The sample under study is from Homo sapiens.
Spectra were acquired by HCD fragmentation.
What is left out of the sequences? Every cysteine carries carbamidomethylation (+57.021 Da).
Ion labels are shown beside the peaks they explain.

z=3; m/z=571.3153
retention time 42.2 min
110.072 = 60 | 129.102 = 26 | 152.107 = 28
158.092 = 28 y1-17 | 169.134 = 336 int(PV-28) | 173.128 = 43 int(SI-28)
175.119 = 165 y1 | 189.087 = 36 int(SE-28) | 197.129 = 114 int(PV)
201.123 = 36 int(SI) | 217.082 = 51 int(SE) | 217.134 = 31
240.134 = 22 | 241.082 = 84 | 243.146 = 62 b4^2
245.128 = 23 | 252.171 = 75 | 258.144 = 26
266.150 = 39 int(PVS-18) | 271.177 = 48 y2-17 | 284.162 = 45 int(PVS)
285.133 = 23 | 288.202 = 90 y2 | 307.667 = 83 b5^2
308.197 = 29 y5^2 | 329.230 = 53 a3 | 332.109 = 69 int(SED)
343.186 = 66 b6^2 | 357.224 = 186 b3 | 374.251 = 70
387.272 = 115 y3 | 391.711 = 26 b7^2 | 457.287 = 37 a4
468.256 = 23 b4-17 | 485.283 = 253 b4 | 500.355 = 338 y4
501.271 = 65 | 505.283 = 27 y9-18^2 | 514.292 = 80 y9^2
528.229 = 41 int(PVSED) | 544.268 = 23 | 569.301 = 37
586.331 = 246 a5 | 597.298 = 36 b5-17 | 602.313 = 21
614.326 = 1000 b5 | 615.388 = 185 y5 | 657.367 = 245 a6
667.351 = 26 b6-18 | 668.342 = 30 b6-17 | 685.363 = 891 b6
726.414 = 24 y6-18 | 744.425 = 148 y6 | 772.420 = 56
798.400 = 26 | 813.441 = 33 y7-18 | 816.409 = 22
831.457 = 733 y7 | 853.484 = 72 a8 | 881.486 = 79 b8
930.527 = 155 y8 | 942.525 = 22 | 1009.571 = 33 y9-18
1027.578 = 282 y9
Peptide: RSIQEAPVSEDLVIR - near certain, 99%
Modifications: none; Elemental formula: C73H126N22O25; Theoretical neutral mass: 1710.9264 Da; Precursor error: -1.4 ppm; Explained intensity: 90%; Source protein: Torsin-1A-interacting protein 1 (TOR1AIP1, Q5JTV8); Species: Homo sapiens; Observed mass: 1710.924 Da; Order not fixed by the main ion series: R1-I3